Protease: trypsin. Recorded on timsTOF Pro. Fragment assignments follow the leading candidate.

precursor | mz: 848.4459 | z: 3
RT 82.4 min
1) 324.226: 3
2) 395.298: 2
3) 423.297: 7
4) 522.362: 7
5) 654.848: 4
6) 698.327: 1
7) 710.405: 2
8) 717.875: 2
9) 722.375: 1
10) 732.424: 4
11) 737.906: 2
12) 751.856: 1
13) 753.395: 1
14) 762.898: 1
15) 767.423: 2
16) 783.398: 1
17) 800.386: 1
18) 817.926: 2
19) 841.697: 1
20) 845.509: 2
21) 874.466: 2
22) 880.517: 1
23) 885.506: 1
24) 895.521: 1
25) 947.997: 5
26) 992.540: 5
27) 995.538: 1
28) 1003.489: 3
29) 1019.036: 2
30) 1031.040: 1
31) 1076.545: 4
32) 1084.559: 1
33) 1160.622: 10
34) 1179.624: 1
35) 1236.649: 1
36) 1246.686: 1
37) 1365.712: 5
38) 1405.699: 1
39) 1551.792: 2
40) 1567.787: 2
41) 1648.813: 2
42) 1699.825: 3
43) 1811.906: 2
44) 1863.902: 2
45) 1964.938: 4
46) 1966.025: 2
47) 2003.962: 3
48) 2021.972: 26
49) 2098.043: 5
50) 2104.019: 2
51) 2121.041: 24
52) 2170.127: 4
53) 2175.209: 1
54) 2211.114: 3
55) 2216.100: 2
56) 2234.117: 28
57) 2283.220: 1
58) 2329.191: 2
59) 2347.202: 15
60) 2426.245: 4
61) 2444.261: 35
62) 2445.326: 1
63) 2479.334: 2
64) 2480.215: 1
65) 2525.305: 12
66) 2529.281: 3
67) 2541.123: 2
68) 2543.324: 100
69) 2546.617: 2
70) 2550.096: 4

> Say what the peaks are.
732.424  y7
845.509  y8 +L
992.540  y9 +M(ox)
1648.813  y14
1863.902  y16 +TN
1964.938  y17 +T
2021.972  y18 +G
2121.041  y19 +V
2234.117  y20 +L
2347.202  y21 +I
2444.261  y22 +P
423.297  b4
522.362  b5 +V
895.521  b9
654.848  b12^2 +HEF
1365.712  b13 +G
1551.792  b14 +W
1811.906  b16 +M(ox)L
2098.043  b19 +SQA
2211.114  b20 +L
1160.622  y10-18
2003.962  y18-18
2104.019  y19-17
2170.127  y20-64
2216.100  y20-18
2283.220  y21-64
2329.191  y21-18
2426.245  y22-18
395.298  a4
2543.324  p
324.226  internal-PIL

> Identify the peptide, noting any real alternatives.
VPILVGTTNHEFGWM(ox)LSQALVSK
Match probability: 0.99

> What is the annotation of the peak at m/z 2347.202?
The peak at m/z 2347.202 is y21: the last 21 residues (ILVGTTNHEFGWMLSQALVSK), charge 1+.